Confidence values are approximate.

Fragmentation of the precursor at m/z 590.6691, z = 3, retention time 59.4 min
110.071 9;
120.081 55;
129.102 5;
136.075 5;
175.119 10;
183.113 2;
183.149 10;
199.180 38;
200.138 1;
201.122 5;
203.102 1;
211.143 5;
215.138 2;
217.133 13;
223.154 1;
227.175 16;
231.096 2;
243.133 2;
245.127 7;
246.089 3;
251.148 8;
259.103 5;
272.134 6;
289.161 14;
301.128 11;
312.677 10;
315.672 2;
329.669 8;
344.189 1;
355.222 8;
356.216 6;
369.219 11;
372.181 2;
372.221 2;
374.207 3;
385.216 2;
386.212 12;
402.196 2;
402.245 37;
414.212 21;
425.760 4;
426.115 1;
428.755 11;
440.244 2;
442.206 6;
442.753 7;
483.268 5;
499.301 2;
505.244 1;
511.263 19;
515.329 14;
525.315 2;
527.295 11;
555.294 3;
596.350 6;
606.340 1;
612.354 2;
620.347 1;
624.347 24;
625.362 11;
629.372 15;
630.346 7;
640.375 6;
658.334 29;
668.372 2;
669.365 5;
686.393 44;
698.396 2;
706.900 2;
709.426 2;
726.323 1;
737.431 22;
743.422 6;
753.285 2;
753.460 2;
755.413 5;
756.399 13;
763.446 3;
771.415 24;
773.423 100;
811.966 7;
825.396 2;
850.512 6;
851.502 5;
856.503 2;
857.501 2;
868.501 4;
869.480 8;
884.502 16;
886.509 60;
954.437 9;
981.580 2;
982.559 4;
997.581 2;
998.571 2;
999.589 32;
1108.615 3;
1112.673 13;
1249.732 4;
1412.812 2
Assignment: FPIYHLLLSGNLLNR
Confidence: 0.90
Mods: none
Chemical formula: C84H132N22O20
Mass error: -7.5 ppm
Explained intensity: 83%
Bonds covered: 14 of 14
Measured neutral mass: 1768.985 Da
Stretches of unproven order: none
Peaks accounted for:
mz,ion
175.119,y1+
289.161,y2+
402.245,y3+
515.329,y4+
629.372,y5+
686.393,y6+
773.423,y7+
886.509,y8+
999.589,y9+
1112.673,y10+
1249.732,y11+
1412.812,y12+
706.900,y12++
763.446,y13++
811.966,y14++
245.127,b2+
658.334,b5+
329.669,b5++
771.415,b6+
386.212,b6++
884.502,b7+
442.753,b7++
997.581,b8+
499.301,b8++
272.134,y2-NH3+
385.216,y3-NH3+
669.365,y6-NH3+
755.413,y7-H2O+
756.399,y7-NH3+
868.501,y8-H2O+
869.480,y8-NH3+
981.580,y9-H2O+
982.559,y9-NH3+
698.396,y12-NH3++
217.133,a2+
743.422,a6+
856.503,a7+
183.113,internal-LS-H2O
183.149,internal-PI-CO
199.180,internal-LL-CO
201.122,internal-LS
211.143,internal-PI
223.154,internal-HL-CO
227.175,internal-LL
251.148,internal-HL
259.103,internal-SGN
301.128,internal-YH
374.207,internal-PIY
414.212,internal-IYH
511.263,internal-PIYH
527.295,internal-IYHL
624.347,internal-PIYHL
737.431,internal-PIYHLL
110.071,imm(H)
120.081,imm(F)
136.075,imm(Y)

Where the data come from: The sample was prepared from Homo sapiens. The protease used was trypsin. Fragmentation mode: HCD.